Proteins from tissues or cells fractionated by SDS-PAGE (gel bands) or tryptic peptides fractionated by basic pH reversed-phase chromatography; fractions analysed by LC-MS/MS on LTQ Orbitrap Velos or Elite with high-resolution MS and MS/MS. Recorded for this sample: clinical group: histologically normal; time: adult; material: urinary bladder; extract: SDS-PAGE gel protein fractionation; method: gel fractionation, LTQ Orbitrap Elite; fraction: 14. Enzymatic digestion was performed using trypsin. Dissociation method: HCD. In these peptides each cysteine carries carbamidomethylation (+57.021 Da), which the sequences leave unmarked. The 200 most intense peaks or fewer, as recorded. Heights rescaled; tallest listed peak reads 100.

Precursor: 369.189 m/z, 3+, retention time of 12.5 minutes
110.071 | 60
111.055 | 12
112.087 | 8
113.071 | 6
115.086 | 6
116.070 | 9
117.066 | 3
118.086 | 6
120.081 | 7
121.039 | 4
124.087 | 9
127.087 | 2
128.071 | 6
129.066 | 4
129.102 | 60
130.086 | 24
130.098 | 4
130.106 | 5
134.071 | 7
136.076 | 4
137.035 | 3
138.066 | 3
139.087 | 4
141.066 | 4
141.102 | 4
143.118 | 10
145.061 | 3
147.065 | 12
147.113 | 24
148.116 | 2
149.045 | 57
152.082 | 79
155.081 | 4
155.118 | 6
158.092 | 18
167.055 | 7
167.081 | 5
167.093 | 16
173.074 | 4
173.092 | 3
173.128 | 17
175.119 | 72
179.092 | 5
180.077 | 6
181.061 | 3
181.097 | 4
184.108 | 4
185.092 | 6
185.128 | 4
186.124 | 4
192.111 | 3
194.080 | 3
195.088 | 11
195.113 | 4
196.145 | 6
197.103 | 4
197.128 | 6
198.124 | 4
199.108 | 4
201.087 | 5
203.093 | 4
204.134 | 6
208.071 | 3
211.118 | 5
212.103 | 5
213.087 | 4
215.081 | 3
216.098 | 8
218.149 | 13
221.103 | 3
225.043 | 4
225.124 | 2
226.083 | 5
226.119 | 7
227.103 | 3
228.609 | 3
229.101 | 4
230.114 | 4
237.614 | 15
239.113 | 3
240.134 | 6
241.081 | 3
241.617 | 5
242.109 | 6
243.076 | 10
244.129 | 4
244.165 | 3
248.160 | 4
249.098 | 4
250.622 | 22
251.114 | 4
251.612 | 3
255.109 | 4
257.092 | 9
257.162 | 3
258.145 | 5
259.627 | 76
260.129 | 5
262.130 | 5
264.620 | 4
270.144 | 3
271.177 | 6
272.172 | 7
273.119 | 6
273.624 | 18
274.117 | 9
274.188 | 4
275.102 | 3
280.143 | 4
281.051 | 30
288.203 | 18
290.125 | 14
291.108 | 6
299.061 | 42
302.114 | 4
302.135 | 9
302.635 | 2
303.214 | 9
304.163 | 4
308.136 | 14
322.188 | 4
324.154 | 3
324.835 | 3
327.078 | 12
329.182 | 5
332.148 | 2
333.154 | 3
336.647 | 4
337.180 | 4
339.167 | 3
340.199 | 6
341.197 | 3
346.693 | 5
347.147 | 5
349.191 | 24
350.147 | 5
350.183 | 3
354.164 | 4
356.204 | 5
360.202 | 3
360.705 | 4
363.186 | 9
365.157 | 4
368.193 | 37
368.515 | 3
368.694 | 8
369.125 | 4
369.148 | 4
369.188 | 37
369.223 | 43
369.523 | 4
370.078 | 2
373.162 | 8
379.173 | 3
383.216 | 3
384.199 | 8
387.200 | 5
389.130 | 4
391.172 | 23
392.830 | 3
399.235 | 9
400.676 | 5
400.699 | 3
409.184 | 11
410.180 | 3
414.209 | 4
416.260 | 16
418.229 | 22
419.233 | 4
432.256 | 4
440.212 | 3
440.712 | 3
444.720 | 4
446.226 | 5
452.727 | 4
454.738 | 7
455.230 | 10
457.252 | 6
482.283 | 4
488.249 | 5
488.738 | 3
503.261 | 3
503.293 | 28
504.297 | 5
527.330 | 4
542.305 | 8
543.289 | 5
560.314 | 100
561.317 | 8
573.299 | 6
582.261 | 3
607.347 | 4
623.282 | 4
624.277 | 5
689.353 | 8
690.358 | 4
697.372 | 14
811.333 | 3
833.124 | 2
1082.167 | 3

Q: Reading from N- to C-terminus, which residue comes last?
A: Residue: arginine (R).

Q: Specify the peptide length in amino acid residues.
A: 9 residues in total.

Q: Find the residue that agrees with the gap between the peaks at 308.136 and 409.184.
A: The gap is 101.048, which matches threonine (T), residue mass 101.048.

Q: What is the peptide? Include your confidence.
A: {"[Acetyl]-HQTHGSQLR": "99%"}

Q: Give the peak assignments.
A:
immonium H: 110.071
immonium R-NH3: 112.087
GS-CO internal: 117.066
GS internal: 145.061
a1: 152.082
y1-NH3: 158.092
HG-CO internal: 167.093
y1: 175.119
b1: 180.077
HG internal: 195.088
TH-CO internal: 211.118
QT-H2O internal: 212.103
SQ internal: 216.098
TH-H2O internal: 221.103
QT internal: 230.114
TH internal: 239.113
GSQ-H2O internal: 255.109
b4-H2O++: 264.620
y2-NH3: 271.177
GSQ internal: 273.119
b4++: 273.624
a2: 280.143
y2: 288.203
b2-H2O: 290.125
b2-NH3: 291.108
b5++: 302.135
b5++ M+1: 302.635
b2: 308.136
SQL internal: 329.182
b6-H2O++: 336.647
y6++: 349.191
precursor-H2O+++: 363.186
precursor+++: 369.188
precursor+++ M+1: 369.523
b3-H2O: 391.172
y3-NH3: 399.235
b7-H2O++: 400.676
b3: 409.184
HGSQ internal: 410.180
y3: 416.260
y8-H2O++: 454.738
y8-NH3++: 455.230
y4: 503.293
y4 M+1: 504.297
y5-H2O: 542.305
y5-NH3: 543.289
y5: 560.314
y5 M+1: 561.317
y6: 697.372

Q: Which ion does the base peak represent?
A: Peak at m/z 560.314, assigned y5: the last 5 residues (GSQLR), charge 1+.

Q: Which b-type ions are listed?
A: b1, b2, b3, b4 and b5.